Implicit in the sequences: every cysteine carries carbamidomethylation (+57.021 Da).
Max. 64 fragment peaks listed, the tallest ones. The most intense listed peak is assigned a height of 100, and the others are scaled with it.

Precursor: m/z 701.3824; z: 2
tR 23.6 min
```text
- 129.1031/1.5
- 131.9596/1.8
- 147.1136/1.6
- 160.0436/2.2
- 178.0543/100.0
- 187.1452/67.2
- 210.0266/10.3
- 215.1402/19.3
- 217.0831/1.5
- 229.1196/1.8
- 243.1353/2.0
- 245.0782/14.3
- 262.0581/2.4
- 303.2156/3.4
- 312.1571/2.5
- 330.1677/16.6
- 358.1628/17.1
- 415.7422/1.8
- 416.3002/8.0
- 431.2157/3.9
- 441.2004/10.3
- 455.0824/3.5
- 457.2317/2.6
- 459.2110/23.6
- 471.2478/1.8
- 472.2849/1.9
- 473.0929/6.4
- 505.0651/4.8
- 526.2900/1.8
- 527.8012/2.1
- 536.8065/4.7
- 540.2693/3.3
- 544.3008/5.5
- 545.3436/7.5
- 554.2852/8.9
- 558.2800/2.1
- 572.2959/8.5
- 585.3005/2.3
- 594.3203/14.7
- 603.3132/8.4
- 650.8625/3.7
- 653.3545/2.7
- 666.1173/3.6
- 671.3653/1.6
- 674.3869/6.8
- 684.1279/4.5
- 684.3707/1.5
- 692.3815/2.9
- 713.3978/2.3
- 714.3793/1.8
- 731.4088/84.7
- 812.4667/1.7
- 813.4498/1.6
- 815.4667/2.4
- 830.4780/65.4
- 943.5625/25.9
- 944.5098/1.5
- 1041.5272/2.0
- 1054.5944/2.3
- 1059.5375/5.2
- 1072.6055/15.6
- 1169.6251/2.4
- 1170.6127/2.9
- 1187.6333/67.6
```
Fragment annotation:
y1 +K	147.1136
y2 +R	303.2156
y3 +L	416.3002
y4 +E	545.3436
y5 +E	674.3869
y6 +G	731.4088
y7 +V	830.4780
y7²⁺	415.7422
y8 +L	943.5625
y8²⁺	472.2849
y9 +E	1072.6055
y9²⁺	536.8065
y10 +D	1187.6333
y10²⁺	594.3203
y11²⁺ +I	650.8625
b2 +TI	215.1402
b3 +D	330.1677
b4 +E	459.2110
b5 +L	572.2959
b6 +V	671.3653
y1-H2O	129.1031
y6-H2O	713.3978
y6-NH3	714.3793
y7-H2O	812.4667
y7-NH3	813.4498
y9-H2O	1054.5944
y9-H2O²⁺	527.8012
y10-H2O	1169.6251
y10-NH3	1170.6127
b3-H2O	312.1571
b4-H2O	441.2004
b5-H2O	554.2852
b6-H2O	653.3545
a2	187.1452
a4	431.2157
a5	544.3008
parent-H2O²⁺	692.3815
int DE-CO	217.0831
int ID	229.1196
int EL	243.1353
int DE	245.0782
int IDE	358.1628
int DELV	457.2317
int IDEL	471.2478
Sequence: TIDELVGEELRK
Estimated probability: 99%
Other candidates: n/a
Mods: none
Elemental formula: C60H104N16O22
Theoretical neutral mass: 1400.7511 Da
Share of listed intensity explained: 76%
From protein: DNA-directed RNA polymerase subunit beta (rpoB, Q1Q128)
Position in protein: 387-398
Order not fixed by the main ion series: none

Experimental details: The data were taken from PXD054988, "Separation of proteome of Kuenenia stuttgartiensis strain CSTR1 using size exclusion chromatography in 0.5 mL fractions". Taxon: Candidatus Kuenenia stuttgartensis. Experimental condition: run type: fraction series; strain: CSTR1; material: cell extract; extract: size exclusion fraction F4 (0.5 mL); fraction: F4. The proteins underwent trypsin digestion. Recorded with HCD fragmentation (instrument: Orbitrap Fusion).